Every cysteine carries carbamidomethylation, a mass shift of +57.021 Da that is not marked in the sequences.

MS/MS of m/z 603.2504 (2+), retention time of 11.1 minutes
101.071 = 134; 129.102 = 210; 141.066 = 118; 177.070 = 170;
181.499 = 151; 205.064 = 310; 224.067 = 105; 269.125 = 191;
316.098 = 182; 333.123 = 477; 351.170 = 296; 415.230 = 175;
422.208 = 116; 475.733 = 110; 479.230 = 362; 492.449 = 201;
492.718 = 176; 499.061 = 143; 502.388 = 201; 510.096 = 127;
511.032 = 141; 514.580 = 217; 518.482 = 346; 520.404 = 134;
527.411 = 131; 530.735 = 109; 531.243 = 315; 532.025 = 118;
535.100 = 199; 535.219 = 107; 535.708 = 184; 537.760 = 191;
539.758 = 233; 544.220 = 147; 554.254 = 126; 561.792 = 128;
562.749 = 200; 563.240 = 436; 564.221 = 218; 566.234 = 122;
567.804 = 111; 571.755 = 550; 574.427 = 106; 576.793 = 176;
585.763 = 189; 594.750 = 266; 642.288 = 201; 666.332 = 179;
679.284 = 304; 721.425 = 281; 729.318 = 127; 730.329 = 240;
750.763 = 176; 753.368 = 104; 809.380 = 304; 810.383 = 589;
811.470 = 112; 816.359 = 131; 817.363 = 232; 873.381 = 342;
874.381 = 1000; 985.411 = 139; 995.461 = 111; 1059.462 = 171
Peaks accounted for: {"y3": 351.170, "y4": 422.208, "y5": 479.230, "y6": 642.288, "y7": 729.318, "y8": 816.359, "y9": 873.381, "b2": 205.064, "b3": 333.123, "y1-H2O": 129.102, "y5-CH4SO": 415.230, "y9-CH4SO": 809.380, "b2-CH4SO": 141.066, "b3-CH4SO": 269.125, "b3-NH3": 316.098, "a2": 177.070, "imm(Q)": 101.071}
Proposed sequence: M(ox)GQGSSYGAGM(ox)K, secure
PTMs: oxidation on M1 and oxidation on M11 | Calculated monoisotopic mass: 1204.4853 Da | Error: +0.8 ppm | Backbone bonds with an ion: 8 of 11 | Stretches of unproven order: M1-G2, G10-K12

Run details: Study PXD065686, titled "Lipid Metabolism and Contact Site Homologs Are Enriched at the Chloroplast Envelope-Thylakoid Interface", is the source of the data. Species of origin: Lathyrus oleraceus. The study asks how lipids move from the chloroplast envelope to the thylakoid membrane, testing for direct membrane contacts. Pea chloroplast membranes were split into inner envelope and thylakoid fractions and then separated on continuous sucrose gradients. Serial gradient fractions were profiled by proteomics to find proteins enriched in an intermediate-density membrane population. Conditions of this sample: material: chloroplast membrane fraction; extract: sucrose gradient membrane fraction, in-gel tryptic digest. Proteolytic enzyme: trypsin. The data come from Orbitrap Eclipse.